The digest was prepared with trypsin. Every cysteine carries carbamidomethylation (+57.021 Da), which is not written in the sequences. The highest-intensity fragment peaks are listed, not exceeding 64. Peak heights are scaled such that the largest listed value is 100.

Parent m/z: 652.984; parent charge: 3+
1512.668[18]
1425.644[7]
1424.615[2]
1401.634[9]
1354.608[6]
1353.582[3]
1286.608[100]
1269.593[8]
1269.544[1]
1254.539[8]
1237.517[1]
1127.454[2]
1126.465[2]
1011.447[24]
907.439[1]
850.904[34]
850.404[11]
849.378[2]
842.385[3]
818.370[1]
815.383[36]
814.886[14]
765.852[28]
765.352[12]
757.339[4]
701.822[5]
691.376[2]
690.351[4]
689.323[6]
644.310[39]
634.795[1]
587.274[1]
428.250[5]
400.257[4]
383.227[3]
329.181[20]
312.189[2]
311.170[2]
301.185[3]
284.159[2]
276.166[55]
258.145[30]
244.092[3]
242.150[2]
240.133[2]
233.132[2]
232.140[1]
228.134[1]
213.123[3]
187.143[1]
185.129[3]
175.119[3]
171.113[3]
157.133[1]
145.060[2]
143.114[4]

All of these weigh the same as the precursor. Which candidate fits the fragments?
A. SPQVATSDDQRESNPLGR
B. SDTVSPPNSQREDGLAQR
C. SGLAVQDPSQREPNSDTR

Selected: C, SGLAVQDPSQREPNSDTR. Count the b and y ions that match: 4 for A, 2 for B and 13 for C.

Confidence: high, 99%
What each peak is: {"175.119": "y1", "276.166": "y2", "689.323": "y6", "818.370": "y7", "1286.608": "y11", "1401.634": "y12", "765.352": "y13(2+)", "814.886": "y14(2+)", "850.404": "y15(2+)", "145.060": "b2", "258.145": "b3", "329.181": "b4", "428.250": "b5", "1269.593": "y11-NH3", "634.795": "y11-H2O(2+)", "1512.668": "y13-NH3", "240.133": "b3-H2O", "311.170": "b4-H2O", "301.185": "a4", "400.257": "a5", "157.133": "int(LA-CO)", "171.113": "int(GL)", "185.129": "int(LA)", "228.134": "int(VQ)", "242.150": "int(GLA)", "244.092": "int(QD)"}